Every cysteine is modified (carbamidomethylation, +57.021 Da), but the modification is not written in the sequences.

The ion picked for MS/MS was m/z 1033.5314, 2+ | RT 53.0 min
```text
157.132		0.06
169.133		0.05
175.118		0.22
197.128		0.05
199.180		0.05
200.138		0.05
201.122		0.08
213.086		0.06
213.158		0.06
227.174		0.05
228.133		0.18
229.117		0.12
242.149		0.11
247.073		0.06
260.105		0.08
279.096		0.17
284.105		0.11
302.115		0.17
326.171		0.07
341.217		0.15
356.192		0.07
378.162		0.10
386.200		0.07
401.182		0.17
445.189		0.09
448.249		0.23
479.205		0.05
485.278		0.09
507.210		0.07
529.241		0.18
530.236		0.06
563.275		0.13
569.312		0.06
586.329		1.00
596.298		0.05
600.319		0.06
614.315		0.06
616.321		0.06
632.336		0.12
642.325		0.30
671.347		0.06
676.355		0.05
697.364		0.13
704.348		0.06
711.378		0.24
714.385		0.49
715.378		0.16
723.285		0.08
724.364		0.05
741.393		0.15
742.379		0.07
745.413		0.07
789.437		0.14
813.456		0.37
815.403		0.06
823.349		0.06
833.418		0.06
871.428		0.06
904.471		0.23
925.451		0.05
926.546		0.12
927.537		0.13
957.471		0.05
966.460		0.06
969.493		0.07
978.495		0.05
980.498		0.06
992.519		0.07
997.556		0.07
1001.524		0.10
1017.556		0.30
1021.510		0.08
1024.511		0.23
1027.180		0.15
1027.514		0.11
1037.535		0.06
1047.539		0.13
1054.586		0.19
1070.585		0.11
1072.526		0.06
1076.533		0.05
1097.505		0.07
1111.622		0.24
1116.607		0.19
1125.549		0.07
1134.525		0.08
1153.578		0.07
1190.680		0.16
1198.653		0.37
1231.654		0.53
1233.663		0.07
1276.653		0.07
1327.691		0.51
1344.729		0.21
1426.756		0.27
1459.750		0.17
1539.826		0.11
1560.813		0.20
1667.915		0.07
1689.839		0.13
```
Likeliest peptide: YDVKTDIDVLDLLDTATR, probability 90%
Mods: none
Elemental formula: C90H148N22O33
Matched intensity: 28%
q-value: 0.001
Measured neutral mass: 2065.048 Da
Residues whose order the peaks leave open: Y1-D2, T15-T17
What each peak is: 175.118 [y1], 448.249 [y4], 563.275 [y5], 676.355 [y6], 789.437 [y7], 904.471 [y8], 1017.556 [y9], 1116.607 [y10], 1231.654 [y11], 616.321 [y11^2+], 1344.729 [y12], 1459.750 [y13], 1560.813 [y14], 279.096 [b2], 378.162 [b3], 1327.691 [y12-NH3], 1024.511 [precursor-H2O^2+], 445.189 [internal TDID]

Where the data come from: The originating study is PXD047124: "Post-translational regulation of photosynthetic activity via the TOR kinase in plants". Sample: Nicotiana benthamiana. The study asks how TOR kinase regulates the chloroplast ppGpp synthase RSH3. Proteomic runs in Nicotiana benthamiana leaves test proximity labelling of proteins by TurboID-LST8 against a TurboID-YFP control (with or without co-expressed RSH3-GFP, 30 min or 2 h biotin). They also map phosphosites on immunoprecipitated RSH3 N-terminal region-GFP after TOR inhibition with AZD-8055 or a mock control. Experimental condition: material: leaf; treatment: vehicle (DMSO). Protease: trypsin. Run on Q Exactive, fragmented with HCD.